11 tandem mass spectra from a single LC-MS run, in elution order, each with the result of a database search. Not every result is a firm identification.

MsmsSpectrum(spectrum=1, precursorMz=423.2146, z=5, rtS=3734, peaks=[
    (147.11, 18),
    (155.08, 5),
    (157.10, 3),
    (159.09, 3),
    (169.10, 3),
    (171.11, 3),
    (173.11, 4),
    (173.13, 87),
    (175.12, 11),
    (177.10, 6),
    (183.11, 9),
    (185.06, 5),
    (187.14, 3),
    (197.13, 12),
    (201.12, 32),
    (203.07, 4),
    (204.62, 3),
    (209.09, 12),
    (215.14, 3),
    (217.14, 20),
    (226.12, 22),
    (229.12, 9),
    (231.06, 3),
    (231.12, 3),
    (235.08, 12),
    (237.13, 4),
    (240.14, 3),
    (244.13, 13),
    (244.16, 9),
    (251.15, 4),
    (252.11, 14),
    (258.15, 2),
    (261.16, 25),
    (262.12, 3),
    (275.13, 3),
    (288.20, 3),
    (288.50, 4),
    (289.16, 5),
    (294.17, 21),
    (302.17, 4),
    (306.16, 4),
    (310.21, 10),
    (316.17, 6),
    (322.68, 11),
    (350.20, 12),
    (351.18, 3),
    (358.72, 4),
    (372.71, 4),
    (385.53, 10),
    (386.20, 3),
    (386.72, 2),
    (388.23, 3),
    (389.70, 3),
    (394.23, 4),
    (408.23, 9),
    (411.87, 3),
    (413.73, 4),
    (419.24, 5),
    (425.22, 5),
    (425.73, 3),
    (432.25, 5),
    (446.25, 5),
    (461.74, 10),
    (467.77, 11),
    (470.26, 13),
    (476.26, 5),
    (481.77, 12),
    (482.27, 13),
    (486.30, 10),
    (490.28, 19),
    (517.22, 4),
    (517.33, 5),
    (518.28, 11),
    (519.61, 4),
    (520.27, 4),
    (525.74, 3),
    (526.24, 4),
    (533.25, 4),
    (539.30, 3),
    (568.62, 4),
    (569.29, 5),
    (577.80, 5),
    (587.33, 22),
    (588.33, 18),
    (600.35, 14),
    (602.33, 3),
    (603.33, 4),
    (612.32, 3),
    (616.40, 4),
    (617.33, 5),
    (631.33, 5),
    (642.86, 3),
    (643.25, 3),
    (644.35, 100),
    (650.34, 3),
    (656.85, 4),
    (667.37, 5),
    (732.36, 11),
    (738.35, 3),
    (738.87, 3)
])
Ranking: {"LDKHHIFAVNHFEDFNK as its M+1 isotope": "high, 99%"}
Monoisotopic mass: 2110.0385 Da
Residues the ladder does not order: L1-D2, K3-H5, F12-D14
Peak labels: y1 = 147.11, a2 = 201.12, y3(2+) = 204.62, b2 = 229.12, y2-17 = 244.13, y2 = 261.16, b5(2+) = 316.17, int VNH = 351.18, b6(2+) = 372.71, y3 = 408.23, b7(2+) = 446.25, b4-18 = 476.26, b8(2+) = 481.77, b8(2+)+i = 482.27, y8-17(2+) = 517.22, y8(2+) = 525.74, y8(2+)+i = 526.24, b14(3+) = 568.62, b10(2+) = 588.33, b5 = 631.33, b11(2+) = 656.85, y12-17(2+) = 732.36

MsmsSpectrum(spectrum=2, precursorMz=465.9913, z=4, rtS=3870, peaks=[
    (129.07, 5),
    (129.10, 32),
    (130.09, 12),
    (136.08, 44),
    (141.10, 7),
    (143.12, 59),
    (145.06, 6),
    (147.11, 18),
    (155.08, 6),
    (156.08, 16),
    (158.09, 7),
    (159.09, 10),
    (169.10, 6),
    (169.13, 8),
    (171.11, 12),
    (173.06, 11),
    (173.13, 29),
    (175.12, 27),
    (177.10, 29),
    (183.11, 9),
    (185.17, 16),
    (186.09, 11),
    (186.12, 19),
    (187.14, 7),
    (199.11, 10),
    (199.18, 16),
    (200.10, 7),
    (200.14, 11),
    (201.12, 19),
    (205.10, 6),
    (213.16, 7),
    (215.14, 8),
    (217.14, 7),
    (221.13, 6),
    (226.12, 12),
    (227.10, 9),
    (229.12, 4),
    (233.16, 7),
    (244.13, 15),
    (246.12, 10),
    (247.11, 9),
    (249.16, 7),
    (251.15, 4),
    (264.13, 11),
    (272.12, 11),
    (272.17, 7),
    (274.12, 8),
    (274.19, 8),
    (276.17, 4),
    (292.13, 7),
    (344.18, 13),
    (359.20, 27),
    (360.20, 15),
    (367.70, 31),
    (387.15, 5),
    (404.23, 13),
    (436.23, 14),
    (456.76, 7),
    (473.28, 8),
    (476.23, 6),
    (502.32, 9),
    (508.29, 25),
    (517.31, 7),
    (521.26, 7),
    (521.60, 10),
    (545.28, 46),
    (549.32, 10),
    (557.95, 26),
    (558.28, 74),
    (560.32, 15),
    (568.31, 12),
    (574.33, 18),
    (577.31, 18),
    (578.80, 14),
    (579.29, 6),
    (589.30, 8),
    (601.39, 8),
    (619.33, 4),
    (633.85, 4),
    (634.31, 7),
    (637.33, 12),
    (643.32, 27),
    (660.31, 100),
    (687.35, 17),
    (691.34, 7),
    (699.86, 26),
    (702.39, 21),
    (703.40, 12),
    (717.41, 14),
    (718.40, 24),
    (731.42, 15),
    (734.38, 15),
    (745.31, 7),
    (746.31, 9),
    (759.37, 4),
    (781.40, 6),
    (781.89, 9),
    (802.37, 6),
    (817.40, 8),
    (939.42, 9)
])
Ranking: {"GLQYIEERHPEFVSR as its M+1 isotope": "high, 99%"}
Monoisotopic mass: 1858.9326 Da
Residues the ladder does not order: G1-L2, E7-R8, F12-S14
Peak labels: imm Y = 136.08, a2 = 143.12, y1-17 = 158.09, b2 = 171.11, y1 = 175.12, y6(2+) = 367.70, y7(2+) = 436.23, y4 = 508.29, y12(3+) = 521.26, y12(3+)+i = 521.60, y9(2+) = 578.80, y5-18 = 619.33, y10-18(2+) = 634.31, y5 = 637.33, y10(2+) = 643.32, y11-17(2+) = 691.34, y11(2+) = 699.86, y6 = 734.38, y12(2+) = 781.40

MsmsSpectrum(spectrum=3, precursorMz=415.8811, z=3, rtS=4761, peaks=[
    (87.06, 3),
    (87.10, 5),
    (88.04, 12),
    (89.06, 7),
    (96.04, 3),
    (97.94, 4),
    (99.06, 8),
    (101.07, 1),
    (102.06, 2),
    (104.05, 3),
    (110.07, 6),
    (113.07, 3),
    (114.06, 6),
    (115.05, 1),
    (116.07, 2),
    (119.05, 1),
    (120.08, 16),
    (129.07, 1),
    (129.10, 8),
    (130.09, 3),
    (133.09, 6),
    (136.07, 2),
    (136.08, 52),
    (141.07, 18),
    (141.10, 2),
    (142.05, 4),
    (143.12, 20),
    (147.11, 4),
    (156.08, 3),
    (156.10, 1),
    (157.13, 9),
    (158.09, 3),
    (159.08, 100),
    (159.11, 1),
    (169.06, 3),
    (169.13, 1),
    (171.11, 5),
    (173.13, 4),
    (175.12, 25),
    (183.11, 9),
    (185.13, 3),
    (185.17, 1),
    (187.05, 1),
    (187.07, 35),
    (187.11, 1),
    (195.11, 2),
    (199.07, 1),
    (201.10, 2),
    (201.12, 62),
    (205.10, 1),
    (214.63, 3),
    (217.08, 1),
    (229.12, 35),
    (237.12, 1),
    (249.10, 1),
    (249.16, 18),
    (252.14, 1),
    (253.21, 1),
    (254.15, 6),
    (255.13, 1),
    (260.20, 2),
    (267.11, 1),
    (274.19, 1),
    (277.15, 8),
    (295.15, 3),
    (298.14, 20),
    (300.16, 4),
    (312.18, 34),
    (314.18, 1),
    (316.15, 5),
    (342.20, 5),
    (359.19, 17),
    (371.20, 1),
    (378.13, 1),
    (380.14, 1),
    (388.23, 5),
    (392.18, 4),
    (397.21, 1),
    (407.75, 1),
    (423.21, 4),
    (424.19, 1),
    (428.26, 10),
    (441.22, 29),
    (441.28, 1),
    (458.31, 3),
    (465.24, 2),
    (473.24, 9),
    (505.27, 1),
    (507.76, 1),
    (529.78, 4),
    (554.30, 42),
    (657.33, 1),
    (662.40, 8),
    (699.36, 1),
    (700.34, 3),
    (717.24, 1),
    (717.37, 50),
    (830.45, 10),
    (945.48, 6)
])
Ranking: {"DALDIYIEHR as its M+1 isotope": "high, 99%"}
Monoisotopic mass: 1243.6197 Da
Residues the ladder does not order: D1-A2
Peak labels: a1 = 88.04, imm E = 102.06, imm H = 110.07, imm Y = 136.08, int AL-28 = 157.13, y1-17 = 158.09, a2 = 159.08, b2-18 = 169.06, y1 = 175.12, int AL = 185.13, b2 = 187.07, int LD-28 = 201.12, int LD = 229.12, int EH-18 = 249.10, int IY-28 = 249.16, int EH = 267.11, int IY = 277.15, y2-17 = 295.15, b3 = 300.16, y2 = 312.18, int LDI = 342.20, y5(2+) = 359.19, int DIY = 392.18, y3-18 = 423.21, y3-17 = 424.19, y3 = 441.22, y7(2+) = 473.24, int LDIY = 505.27, y8(2+) = 529.78, y4 = 554.30, y5-18 = 699.36, y5-17 = 700.34, y5 = 717.37, y6 = 830.45, y7 = 945.48

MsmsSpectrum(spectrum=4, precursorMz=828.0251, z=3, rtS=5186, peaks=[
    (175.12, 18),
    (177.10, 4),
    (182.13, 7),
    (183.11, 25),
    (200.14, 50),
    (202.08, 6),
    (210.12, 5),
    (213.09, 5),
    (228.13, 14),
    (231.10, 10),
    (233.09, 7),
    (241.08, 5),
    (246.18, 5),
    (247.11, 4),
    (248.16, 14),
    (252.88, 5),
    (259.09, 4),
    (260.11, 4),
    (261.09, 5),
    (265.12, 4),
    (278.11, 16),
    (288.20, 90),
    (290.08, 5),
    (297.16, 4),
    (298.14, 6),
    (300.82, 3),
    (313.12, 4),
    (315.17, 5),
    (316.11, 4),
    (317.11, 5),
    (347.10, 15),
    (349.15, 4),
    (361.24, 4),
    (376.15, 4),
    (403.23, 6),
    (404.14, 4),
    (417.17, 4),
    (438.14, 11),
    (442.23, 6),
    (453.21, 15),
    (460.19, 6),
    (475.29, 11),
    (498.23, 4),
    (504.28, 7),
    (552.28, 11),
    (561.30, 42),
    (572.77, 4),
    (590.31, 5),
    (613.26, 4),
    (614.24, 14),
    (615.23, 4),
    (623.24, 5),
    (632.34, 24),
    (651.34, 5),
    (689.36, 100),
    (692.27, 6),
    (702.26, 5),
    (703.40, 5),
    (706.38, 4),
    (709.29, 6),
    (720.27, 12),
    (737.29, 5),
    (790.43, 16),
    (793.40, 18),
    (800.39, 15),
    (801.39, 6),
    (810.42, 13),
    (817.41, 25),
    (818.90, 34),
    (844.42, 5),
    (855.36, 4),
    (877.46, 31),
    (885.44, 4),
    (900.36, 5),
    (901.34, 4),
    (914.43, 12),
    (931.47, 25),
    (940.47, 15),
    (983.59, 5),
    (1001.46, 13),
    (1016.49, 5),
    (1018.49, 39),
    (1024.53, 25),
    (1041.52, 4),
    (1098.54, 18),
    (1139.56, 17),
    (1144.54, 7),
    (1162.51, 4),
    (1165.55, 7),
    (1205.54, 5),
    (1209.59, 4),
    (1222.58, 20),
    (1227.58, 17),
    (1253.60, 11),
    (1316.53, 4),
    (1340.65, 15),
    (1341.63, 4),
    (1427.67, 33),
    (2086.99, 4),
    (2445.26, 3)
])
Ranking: {"YNC(cam)EGLYTEEGFSNQGAGTDLR as its M+1 isotope": "high, 99%"}
Monoisotopic mass: 2480.0550 Da
Residues the ladder does not order: Y1-N2, E4-L6, T8-E10
Peak labels: y1 = 175.12, int SN = 202.08, int TE-18 = 213.09, int TE = 231.10, int EE-18 = 241.08, int YT-18 = 247.11, int EE = 259.09, b2-17 = 261.09, int YT = 265.12, b2 = 278.11, y2 = 288.20, int C(cam)E = 290.08, int EEG = 316.11, int C(cam)EG = 347.10, int FSN = 349.15, y3 = 403.23, b3 = 438.14, int C(cam)EGL = 460.19, y4 = 504.28, y5 = 561.30, y6 = 632.34, y7 = 689.36, b6-17 = 720.27, b6 = 737.29, y8-17 = 800.39, y8 = 817.41, b7 = 900.36, y9-17 = 914.43, y9 = 931.47, y10-17 = 1001.46, y10 = 1018.49, y11 = 1165.55, y12 = 1222.58

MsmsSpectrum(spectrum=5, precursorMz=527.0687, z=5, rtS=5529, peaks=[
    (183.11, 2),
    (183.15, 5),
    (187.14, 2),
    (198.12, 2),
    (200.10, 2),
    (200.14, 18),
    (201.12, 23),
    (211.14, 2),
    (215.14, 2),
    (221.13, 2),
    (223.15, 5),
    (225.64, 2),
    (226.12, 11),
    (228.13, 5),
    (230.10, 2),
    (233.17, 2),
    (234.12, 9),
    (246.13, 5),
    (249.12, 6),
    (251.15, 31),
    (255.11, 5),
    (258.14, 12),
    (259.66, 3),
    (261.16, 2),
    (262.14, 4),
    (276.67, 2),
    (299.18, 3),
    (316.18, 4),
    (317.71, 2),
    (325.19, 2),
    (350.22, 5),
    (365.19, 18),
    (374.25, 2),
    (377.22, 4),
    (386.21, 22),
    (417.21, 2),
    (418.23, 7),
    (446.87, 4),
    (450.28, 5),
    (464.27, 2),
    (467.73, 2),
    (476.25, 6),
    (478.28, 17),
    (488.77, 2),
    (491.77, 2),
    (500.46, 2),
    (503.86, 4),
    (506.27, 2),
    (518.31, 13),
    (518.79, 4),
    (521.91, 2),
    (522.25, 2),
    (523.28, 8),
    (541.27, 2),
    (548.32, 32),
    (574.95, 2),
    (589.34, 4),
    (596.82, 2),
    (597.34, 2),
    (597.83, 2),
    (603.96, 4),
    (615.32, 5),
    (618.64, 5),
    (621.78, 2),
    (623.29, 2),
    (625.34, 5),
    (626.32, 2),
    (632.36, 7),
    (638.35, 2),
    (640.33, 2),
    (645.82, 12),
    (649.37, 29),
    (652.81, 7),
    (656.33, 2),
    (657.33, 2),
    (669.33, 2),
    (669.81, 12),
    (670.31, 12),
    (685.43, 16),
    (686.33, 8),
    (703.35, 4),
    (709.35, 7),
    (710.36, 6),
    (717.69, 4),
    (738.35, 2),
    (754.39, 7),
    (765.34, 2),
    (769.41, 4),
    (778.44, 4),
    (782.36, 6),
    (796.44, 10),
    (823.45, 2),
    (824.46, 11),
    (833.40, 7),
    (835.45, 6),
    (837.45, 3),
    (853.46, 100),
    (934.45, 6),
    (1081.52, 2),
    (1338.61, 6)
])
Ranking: {"LHNIFELAKPQPC(cam)FTFYHPNR as its M+2 isotope": "high, 99%"}
Monoisotopic mass: 2628.3060 Da
Residues the ladder does not order: L1-H2, L7-K9, P10-Q11, P12-C13, F16-Y17, P19-R21
Peak labels: a2 = 223.15, b2 = 251.15, y4(2+) = 262.14, b3 = 365.19, y3 = 386.21, y6(2+) = 417.21, y10(3+) = 446.87, a4 = 450.28, y7(2+) = 467.73, b4 = 478.28, y12(3+) = 521.91, y12(3+)+i = 522.25, y4 = 523.28, y8(2+) = 541.27, b5 = 625.34, y10(2+) = 669.81, y10(2+)+i = 670.31, b6 = 754.39, y12(2+) = 782.36, y6 = 833.40, y7 = 934.45, y8 = 1081.52, y10 = 1338.61

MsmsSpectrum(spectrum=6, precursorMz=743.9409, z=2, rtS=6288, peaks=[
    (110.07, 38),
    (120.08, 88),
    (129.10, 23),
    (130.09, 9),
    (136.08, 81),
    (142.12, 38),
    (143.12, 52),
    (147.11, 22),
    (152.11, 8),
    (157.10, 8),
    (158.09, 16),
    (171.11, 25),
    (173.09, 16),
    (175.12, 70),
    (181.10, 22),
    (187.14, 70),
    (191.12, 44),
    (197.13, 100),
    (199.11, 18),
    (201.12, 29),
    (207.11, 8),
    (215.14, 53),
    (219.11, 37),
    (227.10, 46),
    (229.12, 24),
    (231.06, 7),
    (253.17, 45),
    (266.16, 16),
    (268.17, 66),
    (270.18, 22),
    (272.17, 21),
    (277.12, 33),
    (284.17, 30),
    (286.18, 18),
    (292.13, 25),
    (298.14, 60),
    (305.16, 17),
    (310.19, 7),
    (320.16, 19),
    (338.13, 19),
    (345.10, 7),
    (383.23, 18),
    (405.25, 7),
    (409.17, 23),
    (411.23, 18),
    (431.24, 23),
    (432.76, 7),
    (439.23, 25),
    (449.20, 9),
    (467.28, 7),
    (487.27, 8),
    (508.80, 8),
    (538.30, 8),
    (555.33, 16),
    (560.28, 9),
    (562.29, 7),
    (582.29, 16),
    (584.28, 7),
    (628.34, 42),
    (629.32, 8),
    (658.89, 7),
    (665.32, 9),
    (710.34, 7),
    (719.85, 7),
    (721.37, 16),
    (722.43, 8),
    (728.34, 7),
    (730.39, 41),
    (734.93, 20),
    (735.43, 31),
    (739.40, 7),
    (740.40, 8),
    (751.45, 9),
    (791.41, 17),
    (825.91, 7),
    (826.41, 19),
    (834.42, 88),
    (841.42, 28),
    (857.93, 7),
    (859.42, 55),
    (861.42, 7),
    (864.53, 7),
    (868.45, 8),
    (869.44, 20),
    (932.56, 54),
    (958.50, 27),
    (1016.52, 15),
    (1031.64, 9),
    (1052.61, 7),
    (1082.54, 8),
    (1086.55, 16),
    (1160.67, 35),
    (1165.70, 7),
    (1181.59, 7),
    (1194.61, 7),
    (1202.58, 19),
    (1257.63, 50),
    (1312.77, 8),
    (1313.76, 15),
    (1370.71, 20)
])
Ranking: {"(cam)-LREVPVLSTLFR": "medium, 80%", "something else": "very low, 20%"}
Peak labels: imm F = 120.08, a1 = 143.12, y1-17 = 158.09, b1 = 171.11, y1 = 175.12, y2-17 = 305.16, b2-17 = 310.19, b7(2+) = 432.76, b3-17 = 439.23, b8-18(2+) = 467.28, b4-17 = 538.30, b4 = 555.33, y11(2+) = 658.89, precursor-18(2+) = 734.93, precursor-17(2+) = 735.43, b6 = 751.45, b7 = 864.53, y8 = 932.56, y9 = 1031.64, b9 = 1052.61, y10 = 1160.67, b10 = 1165.70, b11 = 1312.77

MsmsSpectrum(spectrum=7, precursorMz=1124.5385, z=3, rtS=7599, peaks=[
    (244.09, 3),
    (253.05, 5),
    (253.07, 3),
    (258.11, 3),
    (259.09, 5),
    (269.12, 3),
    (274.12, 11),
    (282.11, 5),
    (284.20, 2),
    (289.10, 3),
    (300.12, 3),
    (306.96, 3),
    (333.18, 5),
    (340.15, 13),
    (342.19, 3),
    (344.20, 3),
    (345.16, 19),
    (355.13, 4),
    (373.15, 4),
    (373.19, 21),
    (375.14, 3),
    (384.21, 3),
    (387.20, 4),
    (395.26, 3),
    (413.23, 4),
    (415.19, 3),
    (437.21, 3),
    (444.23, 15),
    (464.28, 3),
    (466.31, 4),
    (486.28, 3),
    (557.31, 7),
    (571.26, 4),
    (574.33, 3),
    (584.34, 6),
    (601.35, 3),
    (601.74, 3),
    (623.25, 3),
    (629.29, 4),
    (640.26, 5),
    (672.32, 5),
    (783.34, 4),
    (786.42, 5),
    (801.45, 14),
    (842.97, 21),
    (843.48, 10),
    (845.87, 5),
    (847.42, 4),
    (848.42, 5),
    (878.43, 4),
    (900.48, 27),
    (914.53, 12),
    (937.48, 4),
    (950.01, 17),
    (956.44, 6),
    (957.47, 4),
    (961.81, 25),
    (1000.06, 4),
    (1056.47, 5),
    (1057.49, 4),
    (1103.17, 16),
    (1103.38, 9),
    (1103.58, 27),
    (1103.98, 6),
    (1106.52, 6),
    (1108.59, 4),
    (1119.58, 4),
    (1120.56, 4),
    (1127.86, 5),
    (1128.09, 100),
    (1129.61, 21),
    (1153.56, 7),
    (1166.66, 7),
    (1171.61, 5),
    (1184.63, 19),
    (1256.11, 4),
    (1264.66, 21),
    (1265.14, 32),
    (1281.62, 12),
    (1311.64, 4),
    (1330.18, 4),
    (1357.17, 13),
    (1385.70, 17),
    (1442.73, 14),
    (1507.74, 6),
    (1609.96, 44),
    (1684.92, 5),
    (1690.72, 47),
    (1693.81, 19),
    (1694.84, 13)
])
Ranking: {"EVEEN(deam)GGQC(cam)LPC(cam)VVDIRDESAVLGAVQEAVK": "medium, 70%", "EVEENGGQC(cam)LPC(cam)VVDIRDESAVLGAVQEAVK as its M+1 isotope": "very low, 20%"}
Peak labels for the leading candidate: int AVL = 284.20, b3-18 = 340.15, int PC(cam)VVD = 571.26, y15(2+) = 786.42, y8 = 801.45, y16(2+) = 842.97, y17(2+) = 900.48, y9 = 914.53, y18(2+) = 950.01, y21-17(2+) = 1119.58, y21(2+) = 1128.09, y22(2+) = 1184.63, y26(2+) = 1385.70, y28(2+) = 1507.74, y16 = 1684.92

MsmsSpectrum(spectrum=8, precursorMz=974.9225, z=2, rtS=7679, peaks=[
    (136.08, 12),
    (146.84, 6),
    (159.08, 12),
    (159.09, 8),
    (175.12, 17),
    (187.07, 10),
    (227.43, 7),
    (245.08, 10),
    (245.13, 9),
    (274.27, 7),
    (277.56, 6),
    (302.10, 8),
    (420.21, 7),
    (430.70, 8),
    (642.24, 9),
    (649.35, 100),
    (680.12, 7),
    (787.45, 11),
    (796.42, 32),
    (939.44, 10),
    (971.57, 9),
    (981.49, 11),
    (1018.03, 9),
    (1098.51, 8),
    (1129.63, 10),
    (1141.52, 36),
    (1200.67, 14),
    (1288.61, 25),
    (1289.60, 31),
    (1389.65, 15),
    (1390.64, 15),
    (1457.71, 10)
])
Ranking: {"DADEQTFC(cam)NAFPFMVR as its M+1 isotope": "high, 99%"}
Monoisotopic mass: 1946.8291 Da
Residues the ladder does not order: D1-A2, E4-Q5, N9-A10, P12-V15
Peak labels: a2 = 159.08, y1 = 175.12, b2 = 187.07, int DE = 245.08, int FP = 245.13, b3 = 302.10, b6-18 = 642.24, y5 = 649.35, y6 = 796.42, y8 = 981.49, y9 = 1141.52, y10 = 1288.61, y11 = 1389.65, y11+i = 1390.64

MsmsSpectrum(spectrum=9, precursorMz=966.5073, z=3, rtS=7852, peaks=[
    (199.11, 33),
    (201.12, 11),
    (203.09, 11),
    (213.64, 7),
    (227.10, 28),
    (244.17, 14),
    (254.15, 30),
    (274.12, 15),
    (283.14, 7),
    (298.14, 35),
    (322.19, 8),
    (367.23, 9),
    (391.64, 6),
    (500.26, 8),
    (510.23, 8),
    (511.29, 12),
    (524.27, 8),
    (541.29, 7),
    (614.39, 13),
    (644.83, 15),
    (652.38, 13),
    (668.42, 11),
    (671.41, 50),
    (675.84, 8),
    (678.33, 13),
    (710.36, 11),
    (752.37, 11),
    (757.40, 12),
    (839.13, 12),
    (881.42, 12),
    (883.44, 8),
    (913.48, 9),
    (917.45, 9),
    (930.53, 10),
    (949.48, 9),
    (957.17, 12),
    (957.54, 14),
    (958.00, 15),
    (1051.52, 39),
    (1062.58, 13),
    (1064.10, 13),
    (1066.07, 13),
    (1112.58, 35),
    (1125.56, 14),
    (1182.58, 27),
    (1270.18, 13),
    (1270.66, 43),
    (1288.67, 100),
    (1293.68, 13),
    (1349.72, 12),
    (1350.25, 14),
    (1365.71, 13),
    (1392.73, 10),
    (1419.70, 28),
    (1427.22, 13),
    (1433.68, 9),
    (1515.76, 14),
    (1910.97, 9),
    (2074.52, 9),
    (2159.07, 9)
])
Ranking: no confident match

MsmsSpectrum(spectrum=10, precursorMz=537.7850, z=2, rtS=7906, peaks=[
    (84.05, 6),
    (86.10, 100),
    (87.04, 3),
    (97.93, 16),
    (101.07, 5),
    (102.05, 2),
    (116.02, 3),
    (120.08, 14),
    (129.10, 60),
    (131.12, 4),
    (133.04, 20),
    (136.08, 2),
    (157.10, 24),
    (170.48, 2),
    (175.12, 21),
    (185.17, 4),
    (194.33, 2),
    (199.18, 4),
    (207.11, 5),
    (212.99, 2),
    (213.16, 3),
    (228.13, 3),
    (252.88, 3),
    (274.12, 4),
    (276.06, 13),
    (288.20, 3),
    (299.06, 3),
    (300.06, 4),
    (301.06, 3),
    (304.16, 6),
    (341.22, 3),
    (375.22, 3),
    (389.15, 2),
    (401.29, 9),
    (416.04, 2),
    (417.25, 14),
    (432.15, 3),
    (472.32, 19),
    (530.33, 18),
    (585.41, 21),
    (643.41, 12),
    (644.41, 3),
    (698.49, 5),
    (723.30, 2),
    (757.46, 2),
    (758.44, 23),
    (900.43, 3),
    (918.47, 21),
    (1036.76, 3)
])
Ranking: {"(carb)-IC(cam)DLLLER": "fairly high, 90%"}
Monoisotopic mass: 1073.5539 Da
Residues the ladder does not order: none
Peak labels: imm E-18 = 84.05, imm L/I = 86.10, imm E = 102.05, a1 = 129.10, imm C(cam) = 133.04, b1 = 157.10, y1 = 175.12, int C(cam)D = 276.06, y2 = 304.16, int C(cam)DL = 389.15, y3 = 417.25, b3 = 432.15, y4 = 530.33, y5 = 643.41, y6 = 758.44, b7 = 900.43, y7 = 918.47

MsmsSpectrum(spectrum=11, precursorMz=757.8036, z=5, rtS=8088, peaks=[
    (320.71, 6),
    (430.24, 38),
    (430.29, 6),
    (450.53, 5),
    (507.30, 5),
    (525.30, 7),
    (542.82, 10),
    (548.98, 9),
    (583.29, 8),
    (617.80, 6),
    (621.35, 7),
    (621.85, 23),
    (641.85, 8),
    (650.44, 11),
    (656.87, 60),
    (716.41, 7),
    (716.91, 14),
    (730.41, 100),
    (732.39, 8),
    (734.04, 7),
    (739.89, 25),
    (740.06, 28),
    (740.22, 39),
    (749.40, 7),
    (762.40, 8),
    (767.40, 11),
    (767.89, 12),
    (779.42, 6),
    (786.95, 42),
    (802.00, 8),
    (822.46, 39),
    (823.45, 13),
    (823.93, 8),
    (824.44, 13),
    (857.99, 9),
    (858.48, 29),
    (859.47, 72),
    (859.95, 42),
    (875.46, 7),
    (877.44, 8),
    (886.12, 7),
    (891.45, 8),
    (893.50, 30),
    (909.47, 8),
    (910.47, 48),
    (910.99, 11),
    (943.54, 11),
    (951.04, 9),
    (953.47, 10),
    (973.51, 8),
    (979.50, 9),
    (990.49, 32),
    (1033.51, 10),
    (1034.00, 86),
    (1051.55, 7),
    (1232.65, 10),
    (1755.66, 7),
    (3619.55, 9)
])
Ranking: {"GRPIILPHELDAFLAAALSPHISTEC(cam)NPSNLMGLK as its M+2 isotope": "fairly high, 90%"}
Monoisotopic mass: 3781.9648 Da
Residues the ladder does not order: G1-L6, P7-E9, L10-D11, L18-C26, P28-K35
Peak labels: y8(2+) = 430.24, b9(2+) = 507.30, b11(2+) = 621.35, b11(2+)+i = 621.85, b6 = 650.44, b12(2+) = 656.87, b13(2+) = 730.41, b14(2+) = 786.95, b15(2+) = 822.46, b16(2+) = 857.99, y8 = 859.47, b17(2+) = 893.50, y9 = 973.51, y18-18(2+) = 990.49

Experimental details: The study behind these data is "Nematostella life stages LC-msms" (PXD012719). Organism: Nematostella vectensis. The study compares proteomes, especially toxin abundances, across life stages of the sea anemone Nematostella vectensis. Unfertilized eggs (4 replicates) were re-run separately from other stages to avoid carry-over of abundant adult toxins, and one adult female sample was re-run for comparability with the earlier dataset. Digestion enzyme: trypsin. These are HCD spectra acquired on Q Exactive.